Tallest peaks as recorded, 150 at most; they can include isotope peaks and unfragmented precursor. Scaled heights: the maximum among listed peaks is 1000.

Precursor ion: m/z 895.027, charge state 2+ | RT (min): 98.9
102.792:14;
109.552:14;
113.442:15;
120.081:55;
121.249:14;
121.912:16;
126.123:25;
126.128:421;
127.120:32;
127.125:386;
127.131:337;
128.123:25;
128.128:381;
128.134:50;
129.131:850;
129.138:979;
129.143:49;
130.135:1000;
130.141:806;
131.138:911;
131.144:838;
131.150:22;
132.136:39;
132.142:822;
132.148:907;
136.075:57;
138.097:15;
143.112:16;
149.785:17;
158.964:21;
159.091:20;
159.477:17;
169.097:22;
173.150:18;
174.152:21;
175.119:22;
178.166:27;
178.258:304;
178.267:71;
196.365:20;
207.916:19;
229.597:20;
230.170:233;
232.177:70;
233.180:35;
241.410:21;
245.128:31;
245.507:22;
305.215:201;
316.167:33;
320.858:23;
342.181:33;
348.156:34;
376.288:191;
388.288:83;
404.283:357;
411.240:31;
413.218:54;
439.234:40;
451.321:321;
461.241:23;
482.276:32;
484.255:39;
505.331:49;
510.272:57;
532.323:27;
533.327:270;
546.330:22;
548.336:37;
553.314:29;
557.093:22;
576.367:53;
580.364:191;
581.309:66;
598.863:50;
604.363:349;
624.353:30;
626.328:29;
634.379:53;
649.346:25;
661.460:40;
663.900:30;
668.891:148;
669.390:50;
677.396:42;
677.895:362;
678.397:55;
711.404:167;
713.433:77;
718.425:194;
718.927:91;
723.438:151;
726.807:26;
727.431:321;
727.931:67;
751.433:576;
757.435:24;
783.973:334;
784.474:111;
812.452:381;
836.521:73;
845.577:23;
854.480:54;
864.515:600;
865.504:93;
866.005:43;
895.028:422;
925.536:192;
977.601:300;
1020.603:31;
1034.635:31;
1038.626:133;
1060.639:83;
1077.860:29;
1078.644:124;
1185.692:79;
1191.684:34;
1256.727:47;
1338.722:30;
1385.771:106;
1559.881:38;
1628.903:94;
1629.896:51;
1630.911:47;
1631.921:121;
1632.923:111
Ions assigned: 451.321 is y1+ +K[TMTpro], 580.364 is y2+ +E, 711.404 is y3+ +M, 812.452 is y4+ +T, 925.536 is y5+ +I, 1038.626 is y6+ +L, 1185.692 is y7+ +F, 1256.727 is y8+ +A, 1385.771 is y9+ +E, 404.283 is b1+ +[TMTpro]-V, 533.327 is b2+ +E, 604.363 is b3+ +A, 751.433 is b4+ +F, 864.515 is b5+ +L, 977.601 is b6+ +I, 1078.644 is b7+ +T, 1338.722 is b9+ +ME, 1020.603 is y6-H2O+, 1060.639 is b7-H2O+, 1191.684 is b8-H2O+, 376.288 is a1+, 505.331 is a2+, 576.367 is a3+, 723.438 is a4+, 836.521 is a5+, 895.028 is precursor++, 348.156 is EAF internal, 461.241 is EAFL internal, 120.081 is imm F, 305.215 is intact tag, 126.123 is reporter, 126.128 is reporter, 127.120 is reporter, 127.125 is reporter, 127.131 is reporter, 128.123 is reporter, 128.128 is reporter, 128.134 is reporter, 129.131 is reporter, 129.138 is reporter, 129.143 is reporter, 130.135 is reporter, 130.141 is reporter, 131.138 is reporter, 131.144 is reporter, 131.150 is reporter, 132.136 is reporter, 132.142 is reporter, 132.148 is reporter
Peptide candidates: {"[TMTpro]-VEAFLITMEK[TMTpro]": "firm"}
Modifications: a TMTpro tag on the N-terminus and a TMTpro tag on K10
Elemental formula: C70[13C]14H139N13[15N]4O22S
Explained intensity: 75%
Bond coverage: 9 of 9
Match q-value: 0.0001
From protein: Insulin-degrading enzyme (Ide, Q9JHR7)
Organism: Mus musculus
Precursor neutral mass: 1788.039 Da
Stretches of unproven order: none

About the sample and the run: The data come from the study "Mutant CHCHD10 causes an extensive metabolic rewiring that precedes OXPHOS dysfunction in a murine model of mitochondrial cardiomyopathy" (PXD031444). Sample origin: Mus musculus. The study asks how mutant CHCHD10 drives metabolic rewiring and the mitochondrial integrated stress response in the heart before bioenergetic failure. Heart tissue from CHCHD10 knock-in mutant mice and wild-type controls was profiled by proteomics. The sample: material: heart. Digestion protease: trypsin. Instrument used: Orbitrap Fusion Lumos. Fragmentation used: HCD.